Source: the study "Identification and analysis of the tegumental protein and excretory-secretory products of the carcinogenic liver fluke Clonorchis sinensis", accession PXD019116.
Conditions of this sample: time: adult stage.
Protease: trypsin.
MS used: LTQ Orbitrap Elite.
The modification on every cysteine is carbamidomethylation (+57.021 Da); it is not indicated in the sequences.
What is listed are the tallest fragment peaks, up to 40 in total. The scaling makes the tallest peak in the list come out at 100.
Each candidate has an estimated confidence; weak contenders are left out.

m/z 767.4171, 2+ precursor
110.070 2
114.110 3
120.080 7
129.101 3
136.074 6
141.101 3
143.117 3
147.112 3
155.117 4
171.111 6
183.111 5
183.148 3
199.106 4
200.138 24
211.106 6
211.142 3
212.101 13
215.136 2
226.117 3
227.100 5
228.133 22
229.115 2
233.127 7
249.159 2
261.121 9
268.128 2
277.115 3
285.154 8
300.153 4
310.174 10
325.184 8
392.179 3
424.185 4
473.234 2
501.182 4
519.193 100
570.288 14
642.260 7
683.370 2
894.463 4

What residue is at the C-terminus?
Lysine (K).

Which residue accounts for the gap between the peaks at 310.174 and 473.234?
The peaks are 163.060 apart, matching tyrosine (Y) with residue mass 163.063.

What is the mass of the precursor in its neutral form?
With 1.00728 as the proton mass, (m/z − 1.00728) × 2 = 1532.820 Da.

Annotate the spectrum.
- 147.11: y(1) +K
- 310.17: y(2) +Y
- 473.23: y(3) +Y
- 570.29: y(4) +P
- 683.37: y(5) +L
- 894.46: y(7) +PN
- 228.13: b(2) +NL
- 285.15: b(3) +G
- 129.10: y(1)-H2O
- 211.11: b(2)-NH3
- 268.13: b(3)-NH3
- 200.14: a(2)
- 300.15: int GLE
- 325.18: int LPN
- 424.19: int PYY
- 136.07: imm(Y)

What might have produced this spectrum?
NLGLELPNLPYYK
Reliability: 99%

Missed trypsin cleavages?
Zero.

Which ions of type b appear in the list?
b2 and b3.

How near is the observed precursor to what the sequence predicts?
Calculated m/z 767.4192 implies an error of -2.8 ppm.

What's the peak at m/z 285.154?
m/z: 285.154 | Ion: b(3) | Description: the first 3 residues (NLG), charge 1+